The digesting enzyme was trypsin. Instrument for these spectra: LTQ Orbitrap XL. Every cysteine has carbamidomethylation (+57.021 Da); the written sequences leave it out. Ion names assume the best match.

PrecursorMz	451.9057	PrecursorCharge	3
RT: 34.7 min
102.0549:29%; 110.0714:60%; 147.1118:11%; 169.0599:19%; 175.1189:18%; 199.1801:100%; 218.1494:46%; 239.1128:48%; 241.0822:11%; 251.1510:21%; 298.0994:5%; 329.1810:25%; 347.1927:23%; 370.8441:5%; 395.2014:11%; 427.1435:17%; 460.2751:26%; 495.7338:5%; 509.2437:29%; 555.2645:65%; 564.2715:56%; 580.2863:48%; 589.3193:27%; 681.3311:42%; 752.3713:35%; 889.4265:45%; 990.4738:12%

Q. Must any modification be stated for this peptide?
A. No, none to report.

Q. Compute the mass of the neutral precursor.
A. From (m/z − 1.00728) × 3 we get 1352.695 Da.

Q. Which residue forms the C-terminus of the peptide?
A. Arginine, i.e. R.

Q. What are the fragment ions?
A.
110.0714: imm. H
175.1189: y1
199.1801: a2
239.1128: int. HT
251.1510: int. IH
395.2014: y3
495.7338: y9^2+
509.2437: y4
555.2645: y10-H2O^2+
564.2715: y10^2+
580.2863: y5
681.3311: y6
752.3713: y7
889.4265: y8
990.4738: y9

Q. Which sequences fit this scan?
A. IIHTHATANGYR (prob. 0.99)

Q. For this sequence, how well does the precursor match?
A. The calculated m/z comes out at 451.9056, for an error of +0.3 ppm.

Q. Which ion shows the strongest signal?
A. The peak at m/z 199.1801 belongs to a2, i.e. the first 2 residues (II), charge 1+, minus CO.

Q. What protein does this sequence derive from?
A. Aldose-ketose isomerase (yihS, Q88P39), residues 210 to 221.